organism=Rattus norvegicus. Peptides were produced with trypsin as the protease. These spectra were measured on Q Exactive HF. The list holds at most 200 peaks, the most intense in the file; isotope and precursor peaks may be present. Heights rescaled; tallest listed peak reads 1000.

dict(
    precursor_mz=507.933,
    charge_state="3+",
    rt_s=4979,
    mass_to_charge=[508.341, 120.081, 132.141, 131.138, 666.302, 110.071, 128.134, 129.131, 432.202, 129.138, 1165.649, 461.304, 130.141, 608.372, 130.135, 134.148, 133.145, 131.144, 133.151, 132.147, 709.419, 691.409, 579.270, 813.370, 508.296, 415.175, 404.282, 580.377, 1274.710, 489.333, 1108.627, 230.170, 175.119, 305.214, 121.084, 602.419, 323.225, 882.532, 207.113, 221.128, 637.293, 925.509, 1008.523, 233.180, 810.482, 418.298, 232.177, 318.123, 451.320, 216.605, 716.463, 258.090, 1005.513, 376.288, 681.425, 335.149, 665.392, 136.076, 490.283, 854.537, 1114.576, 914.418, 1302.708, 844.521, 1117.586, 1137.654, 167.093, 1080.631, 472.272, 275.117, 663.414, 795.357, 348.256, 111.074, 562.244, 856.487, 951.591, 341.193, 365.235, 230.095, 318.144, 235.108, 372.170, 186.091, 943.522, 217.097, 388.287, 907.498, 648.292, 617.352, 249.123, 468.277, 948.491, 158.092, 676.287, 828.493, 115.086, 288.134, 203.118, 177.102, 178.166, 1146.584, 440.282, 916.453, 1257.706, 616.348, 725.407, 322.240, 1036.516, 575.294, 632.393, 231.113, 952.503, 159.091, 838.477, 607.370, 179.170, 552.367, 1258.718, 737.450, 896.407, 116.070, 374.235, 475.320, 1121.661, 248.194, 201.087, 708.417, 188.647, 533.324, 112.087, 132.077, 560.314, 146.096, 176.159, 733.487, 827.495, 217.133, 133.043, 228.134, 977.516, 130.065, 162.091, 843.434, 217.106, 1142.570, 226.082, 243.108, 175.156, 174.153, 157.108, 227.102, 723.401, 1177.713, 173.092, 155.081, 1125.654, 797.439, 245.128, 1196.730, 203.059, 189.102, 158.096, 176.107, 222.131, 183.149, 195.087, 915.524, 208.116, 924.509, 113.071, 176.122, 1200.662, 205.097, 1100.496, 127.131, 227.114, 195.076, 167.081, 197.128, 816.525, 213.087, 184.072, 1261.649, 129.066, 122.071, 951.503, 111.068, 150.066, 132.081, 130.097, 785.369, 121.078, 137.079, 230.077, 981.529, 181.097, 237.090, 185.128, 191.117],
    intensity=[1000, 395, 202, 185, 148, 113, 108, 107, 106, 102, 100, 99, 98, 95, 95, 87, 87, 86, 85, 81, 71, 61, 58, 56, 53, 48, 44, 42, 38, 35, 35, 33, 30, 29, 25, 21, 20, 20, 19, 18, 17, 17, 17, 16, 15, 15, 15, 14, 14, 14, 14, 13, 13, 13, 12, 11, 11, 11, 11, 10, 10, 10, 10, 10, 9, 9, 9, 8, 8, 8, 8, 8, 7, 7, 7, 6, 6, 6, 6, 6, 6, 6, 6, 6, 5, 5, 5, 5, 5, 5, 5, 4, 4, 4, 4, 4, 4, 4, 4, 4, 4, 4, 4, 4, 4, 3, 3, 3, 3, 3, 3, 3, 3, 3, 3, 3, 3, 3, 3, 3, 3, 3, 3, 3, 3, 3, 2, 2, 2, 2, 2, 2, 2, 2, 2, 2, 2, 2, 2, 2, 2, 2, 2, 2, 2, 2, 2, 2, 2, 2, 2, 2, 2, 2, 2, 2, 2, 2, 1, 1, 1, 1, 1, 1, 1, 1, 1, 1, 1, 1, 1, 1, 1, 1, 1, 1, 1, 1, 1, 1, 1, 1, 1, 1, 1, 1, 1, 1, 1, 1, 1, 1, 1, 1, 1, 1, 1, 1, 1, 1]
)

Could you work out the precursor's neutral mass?
1520.777 Da; that is (m/z − 1.00728) times 3.

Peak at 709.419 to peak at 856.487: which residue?
It works out to 147.068, which fits phenylalanine (F) (residue mass 147.068).

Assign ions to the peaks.
175.119,y1
335.149,y2
432.202,y3
216.605,y3^2
579.270,y4
666.302,y5
813.370,y6
914.418,y7
404.282,b1
461.304,b2
608.372,b3
709.419,b4
856.487,b5
943.522,b6
157.108,y1-H2O
158.092,y1-NH3
318.123,y2-NH3
415.175,y3-NH3
562.244,y4-NH3
648.292,y5-H2O
795.357,y6-H2O
896.407,y7-H2O
1100.496,y9-H2O
691.409,b4-H2O
838.477,b5-H2O
925.509,b6-H2O
376.288,a1
580.377,a3
681.425,a4
828.493,a5
915.524,a6
177.102,int(GF-CO)
205.097,int(GF)
207.113,int(FS-CO)
217.097,int(FS-H2O)
217.133,int(FP-CO)
221.128,int(FT-CO)
230.095,int(PC(cam)-CO)
231.113,int(FT-H2O)
235.108,int(FS)
245.128,int(FP)
249.123,int(FT)
258.090,int(PC(cam))
112.087,immonium R-NH3
120.081,immonium F
133.043,immonium C(cam)
305.214,intact tag
127.131,reporter ion
128.134,reporter ion
129.131,reporter ion
129.138,reporter ion
130.135,reporter ion
130.141,reporter ion
131.138,reporter ion
131.144,reporter ion
132.141,reporter ion
132.147,reporter ion
133.145,reporter ion
133.151,reporter ion
134.148,reporter ion
121.084,immonium F iso1
176.122,y1 iso1
208.116,int(FS-CO) iso1
217.106,y3^2 iso1
222.131,int(FT-CO) iso1

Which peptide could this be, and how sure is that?
(tmtpro)-VGFTFSFPC(cam)R (firm)

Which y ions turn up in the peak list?
y1, y2, y3, y4, y5, y6 and y7.

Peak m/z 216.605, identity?
The ion at m/z 216.605 is y3^2, corresponding to the last 3 residues (PCR), charge 2+.

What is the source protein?
Hexokinase-1 (Hk1, P05708), residues 150 to 159.